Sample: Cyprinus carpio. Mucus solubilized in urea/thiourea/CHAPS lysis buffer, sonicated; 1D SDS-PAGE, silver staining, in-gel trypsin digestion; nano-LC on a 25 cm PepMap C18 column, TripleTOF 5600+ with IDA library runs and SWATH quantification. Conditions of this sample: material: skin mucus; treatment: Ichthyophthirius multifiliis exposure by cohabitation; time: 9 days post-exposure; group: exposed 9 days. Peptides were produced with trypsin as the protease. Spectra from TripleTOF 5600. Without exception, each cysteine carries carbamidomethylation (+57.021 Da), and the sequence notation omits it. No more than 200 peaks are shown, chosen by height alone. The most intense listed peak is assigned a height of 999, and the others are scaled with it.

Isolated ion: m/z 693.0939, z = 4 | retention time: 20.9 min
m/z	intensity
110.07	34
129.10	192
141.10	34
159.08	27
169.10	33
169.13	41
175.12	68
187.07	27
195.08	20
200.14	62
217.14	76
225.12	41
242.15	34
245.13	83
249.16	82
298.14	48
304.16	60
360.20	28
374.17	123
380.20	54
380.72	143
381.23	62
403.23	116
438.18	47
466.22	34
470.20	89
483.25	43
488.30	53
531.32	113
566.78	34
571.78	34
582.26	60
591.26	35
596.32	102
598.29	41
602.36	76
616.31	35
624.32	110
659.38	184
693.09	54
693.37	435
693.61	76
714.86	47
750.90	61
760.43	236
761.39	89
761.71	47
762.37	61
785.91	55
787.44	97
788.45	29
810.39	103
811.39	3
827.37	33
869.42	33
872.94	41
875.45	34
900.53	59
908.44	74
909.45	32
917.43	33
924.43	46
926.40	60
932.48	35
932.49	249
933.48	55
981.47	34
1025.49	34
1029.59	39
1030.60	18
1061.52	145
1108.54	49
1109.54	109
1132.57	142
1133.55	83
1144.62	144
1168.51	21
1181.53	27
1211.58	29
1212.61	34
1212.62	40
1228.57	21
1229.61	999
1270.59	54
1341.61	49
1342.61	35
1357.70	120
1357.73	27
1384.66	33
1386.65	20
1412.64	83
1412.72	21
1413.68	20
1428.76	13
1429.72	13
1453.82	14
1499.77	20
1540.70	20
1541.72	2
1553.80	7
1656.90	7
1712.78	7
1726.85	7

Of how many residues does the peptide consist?
The peptide has 28 residues.

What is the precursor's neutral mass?
The m/z less the proton mass (1.00728), all multiplied by 4, is 2768.346 Da.

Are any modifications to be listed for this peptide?
No, nothing to report.

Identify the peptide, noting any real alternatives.
LMELHGEGGTSSAAAKPAEGDTGAKVER
Confidence: almost certain, 99%

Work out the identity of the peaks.
y1 (175.12), y2 (304.16), y3 (403.23), y4 (531.32), y5 (602.36), y6 (659.38), y7 (760.43), y7^2+ (380.72), y8 (875.45), y9 (932.48), y10 (1061.52), y11 (1132.57), y11^2+ (566.78), y12 (1229.61), y13 (1357.70), y14 (1428.76), y14^2+ (714.86), y15 (1499.77), y16^2+ (785.91), y18^2+ (872.94), y24^3+ (761.71), b2 (245.13), b3 (374.17), b5 (624.32), b7 (810.39), b9 (924.43), b10 (1025.49), b13 (1270.59), b14 (1341.61), b15 (1412.64), y12-H2O (1211.58), y12-NH3 (1212.61), y16-NH3 (1553.80), y18-H2O (1726.85), y24-NH3^2+ (1133.55), b12-H2O (1181.53), b12-H2O^2+ (591.26), b16-NH3^2+ (762.37), a2 (217.14), a5 (596.32), a15 (1384.66), precursor^4+ (693.09), int(PA-CO) (141.10), int(GT) (159.08), int(PA) (169.10), int(AK) (200.14), int(PAE) (298.14), imm H (110.07), b7 isotope (811.39), b14 isotope (1342.61)

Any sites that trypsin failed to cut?
1 in total, after K25.